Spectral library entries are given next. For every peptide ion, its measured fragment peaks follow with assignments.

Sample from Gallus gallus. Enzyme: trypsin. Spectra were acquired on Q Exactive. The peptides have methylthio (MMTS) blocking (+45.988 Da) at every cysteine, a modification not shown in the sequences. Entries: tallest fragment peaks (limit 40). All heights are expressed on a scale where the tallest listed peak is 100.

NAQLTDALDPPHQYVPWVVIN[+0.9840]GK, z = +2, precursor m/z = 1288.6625
(101.071, 26.3) Q immonium, (147.113, 10.8) y1, (175.119, 27.2), (186.099, 14.1), (204.130, 56.6), (284.140, 29.6) int(PW), (314.146, 65.7) b3, (319.163, 99.1) y3, (383.208, 39.0) int(VPW), (427.230, 29.5) b4,
(432.248, 58.8) y4, (482.276, 25.9) int(VPWV), (531.316, 39.9) y5, (623.294, 27.9) int(PPHQY), (643.312, 11.5) b6, (670.331, 49.4), (687.358, 17.5), (694.369, 15.0), (697.317, 20.2) b7-17, (710.385, 14.0) int(PWVVIN[+0.9840]),
(714.351, 15.3) b7, (722.362, 86.4) int(PPHQYV), (789.385, 23.4), (810.401, 13.3) b8-17, (817.938, 65.0) y14^2+, (833.392, 21.1), (837.397, 11.6), (913.514, 79.8) y8, (942.451, 19.3) b9, (1005.500, 12.4),
(1104.563, 27.2), (1203.637, 30.9), (1218.584, 11.1), (1244.720, 20.1), (1316.723, 22.1), (1431.731, 29.4), (1440.761, 17.6) y12, (1616.856, 18.3), (1634.861, 100.0) y14, (1663.814, 52.5) b15
Confidence: very strong

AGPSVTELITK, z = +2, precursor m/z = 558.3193
(101.078, 12.4), (120.081, 75.6), (127.086, 24.8) int(GP-28), (129.089, 34.2), (130.087, 11.6) y1-17, (147.113, 27.1) y1, (155.082, 17.6) int(GP), (157.105, 40.0), (167.082, 19.5), (175.119, 11.5),
(185.102, 40.8), (187.102, 14.2), (201.123, 10.9) int(VT), (224.103, 11.7), (231.097, 13.4) int(TE), (242.123, 14.5), (248.157, 54.4) y2, (249.118, 25.3), (260.193, 10.9), (266.150, 13.2),
(295.149, 24.8), (300.155, 20.8), (344.182, 25.7) int(TEL), (361.245, 19.5) y3, (394.208, 10.7) b5-18, (436.759, 23.3) y8-18^2+, (469.256, 9.5), (474.329, 14.0) y4, (494.290, 96.5) y9^2+, (530.283, 9.8),
(603.372, 17.7) y5, (704.419, 90.4) y6, (721.313, 9.9), (723.854, 13.4), (803.487, 54.5) y7, (841.381, 32.6), (872.507, 11.5) y8-18, (890.520, 100.0) y8, (900.503, 12.6), (970.430, 9.6)
Confidence: very strong